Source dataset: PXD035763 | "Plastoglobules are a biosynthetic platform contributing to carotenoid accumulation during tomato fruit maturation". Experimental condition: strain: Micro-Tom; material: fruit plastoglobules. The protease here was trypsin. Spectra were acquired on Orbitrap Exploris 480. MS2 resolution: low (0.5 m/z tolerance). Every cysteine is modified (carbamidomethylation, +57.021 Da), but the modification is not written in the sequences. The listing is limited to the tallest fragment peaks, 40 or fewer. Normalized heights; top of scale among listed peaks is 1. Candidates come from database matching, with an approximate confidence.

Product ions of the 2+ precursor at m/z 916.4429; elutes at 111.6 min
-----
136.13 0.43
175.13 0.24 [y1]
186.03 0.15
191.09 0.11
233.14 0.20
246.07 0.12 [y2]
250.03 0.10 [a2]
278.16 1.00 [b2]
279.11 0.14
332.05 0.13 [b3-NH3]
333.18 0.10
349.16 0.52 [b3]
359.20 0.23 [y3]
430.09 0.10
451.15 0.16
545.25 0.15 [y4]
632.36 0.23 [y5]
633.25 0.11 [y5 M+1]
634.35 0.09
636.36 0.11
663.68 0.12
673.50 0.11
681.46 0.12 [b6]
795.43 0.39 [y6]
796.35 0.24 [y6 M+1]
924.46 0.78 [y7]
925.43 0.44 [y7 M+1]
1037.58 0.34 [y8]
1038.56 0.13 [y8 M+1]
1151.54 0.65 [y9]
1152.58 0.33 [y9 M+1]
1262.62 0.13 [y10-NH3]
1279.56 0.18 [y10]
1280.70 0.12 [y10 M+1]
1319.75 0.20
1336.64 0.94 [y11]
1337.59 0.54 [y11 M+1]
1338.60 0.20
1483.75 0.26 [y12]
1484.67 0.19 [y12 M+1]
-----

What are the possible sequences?
YNAFGQNIEYSWLAR (99%)

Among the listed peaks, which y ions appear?
y1, y2, y3, y4, y5, y6, y7, y8, y9, y10, y11 and y12.

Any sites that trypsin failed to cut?
No, none.